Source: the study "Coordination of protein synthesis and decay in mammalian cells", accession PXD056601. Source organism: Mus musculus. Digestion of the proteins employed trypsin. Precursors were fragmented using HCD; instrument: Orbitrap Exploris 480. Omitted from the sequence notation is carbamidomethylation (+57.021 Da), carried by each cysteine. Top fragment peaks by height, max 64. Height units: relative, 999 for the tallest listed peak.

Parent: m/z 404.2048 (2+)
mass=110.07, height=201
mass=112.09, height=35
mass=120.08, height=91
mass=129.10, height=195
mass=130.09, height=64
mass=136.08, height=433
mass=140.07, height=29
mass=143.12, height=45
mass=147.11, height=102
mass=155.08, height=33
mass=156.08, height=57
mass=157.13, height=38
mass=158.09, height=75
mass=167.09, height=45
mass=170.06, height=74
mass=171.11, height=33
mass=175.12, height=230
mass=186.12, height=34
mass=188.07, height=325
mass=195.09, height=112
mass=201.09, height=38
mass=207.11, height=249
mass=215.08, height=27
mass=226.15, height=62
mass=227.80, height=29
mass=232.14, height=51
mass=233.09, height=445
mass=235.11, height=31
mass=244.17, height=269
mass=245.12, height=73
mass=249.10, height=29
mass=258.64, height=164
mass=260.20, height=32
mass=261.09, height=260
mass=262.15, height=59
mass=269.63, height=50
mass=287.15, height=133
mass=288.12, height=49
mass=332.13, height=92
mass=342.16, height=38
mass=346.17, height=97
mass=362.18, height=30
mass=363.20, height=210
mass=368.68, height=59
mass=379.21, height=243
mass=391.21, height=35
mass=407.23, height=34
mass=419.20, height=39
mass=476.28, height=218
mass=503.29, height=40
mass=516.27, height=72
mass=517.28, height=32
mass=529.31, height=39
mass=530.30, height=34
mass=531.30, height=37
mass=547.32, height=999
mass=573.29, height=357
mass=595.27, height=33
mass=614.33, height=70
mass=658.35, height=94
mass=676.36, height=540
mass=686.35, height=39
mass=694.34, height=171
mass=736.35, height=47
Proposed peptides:
* MEALTSR (0.99)
Elemental formula: C32H58N10O12S | Calculated mass: 806.3956 Da | Precursor error: -0.7 ppm | Share of listed intensity explained: 44% | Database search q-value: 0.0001 | From protein: Prolyl 4-hydroxylase subunit alpha-2 (P4ha2, Q60716) | Position in protein: 67-73
Peak assignments:
mz,ion
112.09,immonium R-NH3
158.09,y1-NH3
175.12,y1
201.09,int(EA)
233.09,a2
245.12,y2-NH3
261.09,b2
262.15,y2
332.13,b3
346.17,y3-NH3
363.20,y3
476.28,y4
529.31,y5-H2O
547.32,y5
658.35,y6-H2O
676.36,y6